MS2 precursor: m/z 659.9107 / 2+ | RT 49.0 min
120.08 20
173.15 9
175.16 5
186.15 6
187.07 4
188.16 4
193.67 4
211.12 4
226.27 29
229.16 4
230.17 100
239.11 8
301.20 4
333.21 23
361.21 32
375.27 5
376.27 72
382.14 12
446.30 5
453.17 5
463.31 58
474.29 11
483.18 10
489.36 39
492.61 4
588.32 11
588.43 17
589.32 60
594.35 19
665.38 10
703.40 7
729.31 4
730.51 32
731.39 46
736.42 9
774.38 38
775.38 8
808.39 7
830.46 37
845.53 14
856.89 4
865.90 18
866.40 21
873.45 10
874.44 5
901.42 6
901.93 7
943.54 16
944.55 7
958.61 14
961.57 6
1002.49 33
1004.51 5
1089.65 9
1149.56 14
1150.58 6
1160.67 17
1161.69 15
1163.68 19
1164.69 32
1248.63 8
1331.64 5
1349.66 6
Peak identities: tag ion at 230.17, a1 at 333.21, b1 at 361.21, y1 at 376.27, a2 at 446.30, b2 at 474.29, y2 at 489.36, y3 at 588.43, b3 at 589.32, a5 at 703.40, y5 at 730.51, b5 at 731.39, b6 at 830.46, y6 at 845.53, b7 at 943.54, y7 at 958.61
Interpretation: (tmt)-MLDAAVIK(tmt) 0.99
Elemental formula: C54[13C]8H109N11[15N]2O15S; Cleavages seen: 6 of 7; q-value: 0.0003; Taxon: Homo sapiens; Precursor neutral mass: 1317.807 Da; Residues whose order the peaks leave open: none

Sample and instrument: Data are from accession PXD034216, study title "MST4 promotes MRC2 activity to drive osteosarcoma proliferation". Taxon: Homo sapiens. Sample details: strain: SaOS-2; material: osteosarcoma cells; tmt mix: MST4 overexpression and empty vector control, three replicates each. The sample was digested using trypsin. The instrument was Orbitrap Fusion, and the fragmentation method was HCD.